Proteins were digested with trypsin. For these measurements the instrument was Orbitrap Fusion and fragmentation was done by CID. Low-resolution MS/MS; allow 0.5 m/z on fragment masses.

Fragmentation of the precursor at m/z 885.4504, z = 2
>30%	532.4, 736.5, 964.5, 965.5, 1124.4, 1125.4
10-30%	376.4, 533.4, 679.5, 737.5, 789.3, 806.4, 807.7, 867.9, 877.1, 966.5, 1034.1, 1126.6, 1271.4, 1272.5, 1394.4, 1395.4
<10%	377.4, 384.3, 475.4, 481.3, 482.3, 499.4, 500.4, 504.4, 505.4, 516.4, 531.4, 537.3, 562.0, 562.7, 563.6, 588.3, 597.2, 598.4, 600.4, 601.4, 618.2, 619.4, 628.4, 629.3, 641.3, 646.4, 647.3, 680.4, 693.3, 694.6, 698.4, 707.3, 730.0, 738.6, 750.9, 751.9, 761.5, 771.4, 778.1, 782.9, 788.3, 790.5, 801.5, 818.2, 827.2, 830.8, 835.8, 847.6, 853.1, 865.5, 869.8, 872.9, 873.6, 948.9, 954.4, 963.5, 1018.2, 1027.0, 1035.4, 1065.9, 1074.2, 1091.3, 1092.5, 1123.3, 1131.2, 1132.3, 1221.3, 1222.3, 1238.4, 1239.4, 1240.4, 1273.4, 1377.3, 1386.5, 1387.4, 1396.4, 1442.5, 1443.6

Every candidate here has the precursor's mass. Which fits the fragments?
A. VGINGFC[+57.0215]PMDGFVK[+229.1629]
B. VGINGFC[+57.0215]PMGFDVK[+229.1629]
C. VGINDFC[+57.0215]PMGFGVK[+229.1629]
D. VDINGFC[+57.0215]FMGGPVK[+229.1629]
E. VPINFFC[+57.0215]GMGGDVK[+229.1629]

VGINDFC[+57.0215]PMGFGVK[+229.1629], choice C. b and y ions matched to peaks: 11 for A, 10 for B, 22 for C, 14 for D and 7 for E.

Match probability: 99%
Explained peaks:
y1+	376.4
y1+ 13C	377.4
b4+	384.3
y2+	475.4
b5-H2O+	481.3
b5+	499.4
y3+	532.4
y3+ 13C	533.4
a6+	618.2
b6-H2O+	628.4
b6-NH3+	629.3
b6+	646.4
b6+ 13C	647.3
y4+	679.5
y4+ 13C	680.4
y5+	736.5
y5+ 13C	737.5
y11++	750.9
b7-H2O+	788.3
b7-NH3+	789.3
b7-NH3+ 13C	790.5
b7+	806.4
y12++	807.7
y7+	964.5
y7+ 13C	965.5
b10+	1091.3
b10+ 13C	1092.5
y8+	1124.4
y8+ 13C	1125.4
b11+	1238.4
y9+	1271.4
b13+	1394.4